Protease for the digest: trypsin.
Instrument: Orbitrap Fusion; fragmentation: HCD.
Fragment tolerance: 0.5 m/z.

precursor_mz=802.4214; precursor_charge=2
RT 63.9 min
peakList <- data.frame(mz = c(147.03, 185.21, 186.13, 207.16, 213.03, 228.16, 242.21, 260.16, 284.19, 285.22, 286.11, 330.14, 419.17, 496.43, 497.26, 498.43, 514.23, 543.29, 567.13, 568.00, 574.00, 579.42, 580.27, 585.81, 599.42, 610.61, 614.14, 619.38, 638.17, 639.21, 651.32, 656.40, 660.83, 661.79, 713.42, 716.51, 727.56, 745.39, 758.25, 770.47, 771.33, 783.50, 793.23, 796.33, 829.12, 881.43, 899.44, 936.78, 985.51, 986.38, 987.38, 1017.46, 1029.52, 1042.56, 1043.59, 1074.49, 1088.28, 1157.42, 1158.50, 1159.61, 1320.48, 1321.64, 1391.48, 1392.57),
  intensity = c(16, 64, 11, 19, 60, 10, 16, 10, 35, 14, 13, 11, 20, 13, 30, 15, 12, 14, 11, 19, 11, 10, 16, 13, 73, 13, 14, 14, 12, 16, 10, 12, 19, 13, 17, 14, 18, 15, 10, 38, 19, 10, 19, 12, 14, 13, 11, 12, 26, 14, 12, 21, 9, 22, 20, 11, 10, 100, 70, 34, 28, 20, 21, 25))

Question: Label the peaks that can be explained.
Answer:
147.03	y_1
260.16	y_2
599.42	y_5
713.42	y_6
770.47	y_7
985.51	y_9
1042.56	y_10
1157.42	y_11
579.42	y_11^2
1320.48	y_12
660.83	y_12^2
213.03	b_2
284.19	b_3
619.38	b_6
242.21	y_2-18
881.43	y_8-17
185.21	a_2
419.17	a_4
1074.49	a_11
771.33	y_7 13C
986.38	y_9 13C
1158.50	y_11 13C
1321.64	y_12 13C

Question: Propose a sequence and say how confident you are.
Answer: VLAYDGSQGNPELIK (secure)